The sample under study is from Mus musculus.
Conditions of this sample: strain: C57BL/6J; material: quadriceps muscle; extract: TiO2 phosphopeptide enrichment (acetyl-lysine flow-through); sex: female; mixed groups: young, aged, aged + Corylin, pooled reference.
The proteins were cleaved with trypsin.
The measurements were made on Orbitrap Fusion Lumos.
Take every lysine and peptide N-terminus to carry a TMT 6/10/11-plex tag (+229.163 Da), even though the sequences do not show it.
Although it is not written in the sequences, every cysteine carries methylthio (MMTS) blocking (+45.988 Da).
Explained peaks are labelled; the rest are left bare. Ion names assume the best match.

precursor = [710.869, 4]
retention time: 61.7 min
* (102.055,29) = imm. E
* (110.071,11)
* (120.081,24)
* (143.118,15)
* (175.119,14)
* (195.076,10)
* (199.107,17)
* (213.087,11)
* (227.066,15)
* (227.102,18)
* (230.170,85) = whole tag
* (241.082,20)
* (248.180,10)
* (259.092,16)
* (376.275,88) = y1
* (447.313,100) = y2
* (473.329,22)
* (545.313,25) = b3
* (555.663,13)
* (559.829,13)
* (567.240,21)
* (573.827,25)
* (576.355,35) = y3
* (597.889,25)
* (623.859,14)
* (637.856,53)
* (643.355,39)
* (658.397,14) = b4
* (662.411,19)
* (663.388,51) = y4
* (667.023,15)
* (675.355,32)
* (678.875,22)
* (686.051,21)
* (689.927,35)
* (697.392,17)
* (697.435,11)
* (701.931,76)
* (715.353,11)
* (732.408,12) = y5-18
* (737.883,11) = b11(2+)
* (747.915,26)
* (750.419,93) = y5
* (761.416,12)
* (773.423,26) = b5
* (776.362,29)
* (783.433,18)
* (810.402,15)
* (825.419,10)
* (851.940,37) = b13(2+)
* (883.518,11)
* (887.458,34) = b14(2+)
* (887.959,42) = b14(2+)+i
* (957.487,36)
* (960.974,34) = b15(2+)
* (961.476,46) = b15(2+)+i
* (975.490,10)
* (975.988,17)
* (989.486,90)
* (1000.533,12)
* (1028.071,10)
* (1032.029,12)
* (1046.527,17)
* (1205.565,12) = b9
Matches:
1) DLSIDDTSQ[Deamidated]IRVEAM[Oxidation]GISSEAK (favoured, 80%)